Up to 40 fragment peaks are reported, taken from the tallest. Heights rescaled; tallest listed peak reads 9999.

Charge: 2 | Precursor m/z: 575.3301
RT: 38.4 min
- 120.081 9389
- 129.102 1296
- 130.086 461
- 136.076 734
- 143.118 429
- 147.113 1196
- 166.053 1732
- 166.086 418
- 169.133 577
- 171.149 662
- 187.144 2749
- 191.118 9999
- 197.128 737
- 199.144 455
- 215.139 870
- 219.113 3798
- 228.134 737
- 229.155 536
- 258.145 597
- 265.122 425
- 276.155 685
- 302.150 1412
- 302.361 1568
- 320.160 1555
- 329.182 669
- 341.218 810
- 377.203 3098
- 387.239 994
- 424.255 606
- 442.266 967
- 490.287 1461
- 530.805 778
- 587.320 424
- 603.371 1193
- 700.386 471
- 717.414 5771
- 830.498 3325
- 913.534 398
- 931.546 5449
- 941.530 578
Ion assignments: 147.113: y1; 276.155: y2; 377.203: y3; 490.287: y4; 603.371: y5; 717.414: y6; 830.498: y7; 931.546: y8; 219.113: b2; 320.160: b3; 129.102: y1-H2O; 130.086: y1-NH3; 258.145: y2-H2O; 700.386: y6-NH3; 913.534: y8-H2O; 530.805: y9-H2O++; 302.150: b3-H2O; 191.118: a2; 187.144: int(TI-CO); 197.128: int(TI-H2O); 215.139: int(TI); 228.134: int(IN); 329.182: int(TIN); 341.218: int(INL); 442.266: int(TINL); 120.081: F immonium
Possible identities: {"AFTINLLTEK": "secure"}
Modified residues: none | Elemental formula: C53H88N12O16 | Calculated monoisotopic mass: 1148.6441 Da | Error: +1.3 ppm | Share of listed intensity explained: 86% | Bonds covered: 8 of 9 | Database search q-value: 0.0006 | Species: Legionella pneumophila | Measured neutral mass: 1148.646 Da | Order not fixed by the main ion series: A1-F2

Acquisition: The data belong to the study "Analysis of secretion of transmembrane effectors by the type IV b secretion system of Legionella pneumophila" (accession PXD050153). Species: Legionella pneumophila. Proteins were digested with trypsin. Instrument: Q Exactive; fragmentation: HCD.